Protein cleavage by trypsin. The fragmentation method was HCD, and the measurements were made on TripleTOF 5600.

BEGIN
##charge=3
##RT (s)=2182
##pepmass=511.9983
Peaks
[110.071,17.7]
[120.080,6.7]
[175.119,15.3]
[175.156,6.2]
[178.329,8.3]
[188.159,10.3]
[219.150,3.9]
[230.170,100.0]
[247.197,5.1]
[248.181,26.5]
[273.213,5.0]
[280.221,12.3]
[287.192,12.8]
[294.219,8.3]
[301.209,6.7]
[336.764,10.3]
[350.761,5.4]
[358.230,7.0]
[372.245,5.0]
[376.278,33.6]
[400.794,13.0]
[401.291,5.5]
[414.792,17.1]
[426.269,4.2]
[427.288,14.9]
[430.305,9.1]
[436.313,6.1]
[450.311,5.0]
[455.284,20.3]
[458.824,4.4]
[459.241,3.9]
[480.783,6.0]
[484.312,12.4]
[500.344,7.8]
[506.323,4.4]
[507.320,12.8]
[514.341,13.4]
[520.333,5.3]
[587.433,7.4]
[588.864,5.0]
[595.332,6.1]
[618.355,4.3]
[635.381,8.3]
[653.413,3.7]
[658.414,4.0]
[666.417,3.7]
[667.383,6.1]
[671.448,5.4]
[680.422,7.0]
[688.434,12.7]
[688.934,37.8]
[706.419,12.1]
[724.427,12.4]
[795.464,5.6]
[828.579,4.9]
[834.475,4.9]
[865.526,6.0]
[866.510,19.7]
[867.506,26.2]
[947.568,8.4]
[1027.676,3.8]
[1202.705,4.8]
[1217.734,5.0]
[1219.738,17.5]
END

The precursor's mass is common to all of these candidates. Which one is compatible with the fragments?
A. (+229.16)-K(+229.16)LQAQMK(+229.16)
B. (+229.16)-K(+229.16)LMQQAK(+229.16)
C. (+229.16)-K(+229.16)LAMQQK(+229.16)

A, sequence (+229.16)-K(+229.16)LQAQMK(+229.16).

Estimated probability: 0.99
Interpreted peaks: 230.17 (intact tag), 294.22 (b1++), 350.76 (b2++), 376.28 (y1), 414.79 (b3++), 450.31 (b4++), 506.32 (parent-NH3+++), 507.32 (y2), 514.34 (b5++), 587.43 (b1), 618.36 (y3-NH3), 635.38 (y3), 706.42 (y4), 828.58 (b3), 834.48 (y5), 947.57 (y6), 1027.68 (b5)